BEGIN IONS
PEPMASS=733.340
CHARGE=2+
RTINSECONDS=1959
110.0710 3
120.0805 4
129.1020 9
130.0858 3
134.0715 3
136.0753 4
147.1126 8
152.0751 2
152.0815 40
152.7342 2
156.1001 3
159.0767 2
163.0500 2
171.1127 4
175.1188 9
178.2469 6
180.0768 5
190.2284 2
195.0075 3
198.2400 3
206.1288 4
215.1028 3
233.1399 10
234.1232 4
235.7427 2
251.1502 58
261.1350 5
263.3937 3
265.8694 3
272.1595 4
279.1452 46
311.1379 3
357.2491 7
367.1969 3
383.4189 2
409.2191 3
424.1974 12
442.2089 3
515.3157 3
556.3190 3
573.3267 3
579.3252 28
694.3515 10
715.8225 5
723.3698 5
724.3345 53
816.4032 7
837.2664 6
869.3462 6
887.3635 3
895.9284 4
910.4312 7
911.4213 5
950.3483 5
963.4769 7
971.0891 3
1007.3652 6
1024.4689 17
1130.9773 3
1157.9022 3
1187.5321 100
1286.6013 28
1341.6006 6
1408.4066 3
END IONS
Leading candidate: [+42.0106]-HVYNSEDGLSFR
Est. probability: 0.80
Not ruled out: n/a
Peak labels:
110.0710	Imm-H
120.0805	Imm-F
136.0753	Imm-Y
152.0815	a(1)
171.1127	int. GL
175.1188	y(1)
180.0768	b(1)
251.1502	a(2)
261.1350	b(2)-18
279.1452	b(2)
409.2191	y(3)
424.1974	b(3)-18
442.2089	b(3)
579.3252	y(5)
694.3515	y(6)
724.3345	precursor-18^2
869.3462	b(7)-18
910.4312	y(8)
1024.4689	y(9)
1187.5321	y(10)
1286.6013	y(11)

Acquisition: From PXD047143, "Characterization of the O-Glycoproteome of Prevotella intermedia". The origin of the sample is Prevotella intermedia ATCC 25611 = DSM 20706. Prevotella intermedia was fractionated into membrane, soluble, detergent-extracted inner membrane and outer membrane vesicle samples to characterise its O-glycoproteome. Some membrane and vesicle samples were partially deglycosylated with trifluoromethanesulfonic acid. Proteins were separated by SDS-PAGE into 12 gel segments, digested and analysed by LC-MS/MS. Sample conditions: strain: ATCC 25611. Digestion protease: trypsin. The experiment used Orbitrap Fusion Lumos as its mass spectrometer.